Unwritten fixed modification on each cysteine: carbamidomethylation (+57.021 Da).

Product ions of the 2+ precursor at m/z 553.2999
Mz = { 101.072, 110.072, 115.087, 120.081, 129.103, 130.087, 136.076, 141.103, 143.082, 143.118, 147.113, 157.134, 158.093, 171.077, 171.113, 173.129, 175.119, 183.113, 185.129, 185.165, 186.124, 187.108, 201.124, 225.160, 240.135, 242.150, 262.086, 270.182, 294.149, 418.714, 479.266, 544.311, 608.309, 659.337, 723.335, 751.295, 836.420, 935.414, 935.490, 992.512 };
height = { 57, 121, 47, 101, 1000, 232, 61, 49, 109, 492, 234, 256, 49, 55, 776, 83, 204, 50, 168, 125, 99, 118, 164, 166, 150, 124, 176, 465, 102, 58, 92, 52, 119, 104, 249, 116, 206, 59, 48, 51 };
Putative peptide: IGVLDEGKM[Oxidation]K
P(correct): 99%
Also possible: none found
Modified residues: oxidation on M9
Chemical formula: C47H84N12O16S
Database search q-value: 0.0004
Protein match: Small ribosomal subunit protein uS4 (Rps9, Q6ZWN5)
Residues whose order the peaks leave open: G7-K8
Identified fragments:
y1-H2O: 129.103
y1-NH3: 130.087
a2: 143.118
y1: 147.113
b2: 171.113
int(GK): 186.124
b3: 270.182
y2: 294.149
y7++: 418.714
y4: 479.266
y5-CH4SO: 544.311
y5: 608.309
y6-CH4SO: 659.337
y6: 723.335
y7: 836.420
y8: 935.490
y9: 992.512

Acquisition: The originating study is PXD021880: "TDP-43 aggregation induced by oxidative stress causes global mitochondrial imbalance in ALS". The sample was obtained from Mus musculus. Protease for the digest: trypsin. The mass spectrometer was Q Exactive HF. Processing: isotope clusters collapsed and converted to charge 1; other peaks left as measured.